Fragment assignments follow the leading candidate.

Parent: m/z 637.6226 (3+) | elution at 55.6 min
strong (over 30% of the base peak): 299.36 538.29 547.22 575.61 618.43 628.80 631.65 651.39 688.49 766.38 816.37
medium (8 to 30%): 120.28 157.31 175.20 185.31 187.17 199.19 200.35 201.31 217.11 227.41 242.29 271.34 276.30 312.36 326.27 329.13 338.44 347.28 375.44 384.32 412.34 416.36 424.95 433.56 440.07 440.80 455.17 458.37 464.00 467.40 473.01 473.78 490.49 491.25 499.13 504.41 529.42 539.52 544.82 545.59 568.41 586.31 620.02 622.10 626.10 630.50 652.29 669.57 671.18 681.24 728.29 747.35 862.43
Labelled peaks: y1 +R (175.20), y3 +EY (467.40), y4 +A (538.29), y5 +L (651.39), y6 +D (766.38), b10++ (630.50), b4-H2O (491.25), p-H2O+++ (631.65), imm. F (120.28)
Peptide matches:
1) QNEHC[+57.0215]LTNFDLAEYR picked at isotope +1 (very likely, 90%)
Mods: carbamidomethylation on C5
Intensity explained: 19%
Cleavages seen: 5 of 14
Taxon: Mus musculus

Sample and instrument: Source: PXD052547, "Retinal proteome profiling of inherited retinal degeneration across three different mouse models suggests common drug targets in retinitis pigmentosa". organism=Mus musculus. Recorded for this sample: material: retina; genotype: RhoP23H/WT heterozygous; health: retinitis pigmentosa model (autosomal dominant). The peptides come from proteins digested with trypsin. The measurements used Orbitrap Fusion Lumos as the mass spectrometer and HCD for fragmentation. MS2 resolution: low (0.5 m/z tolerance).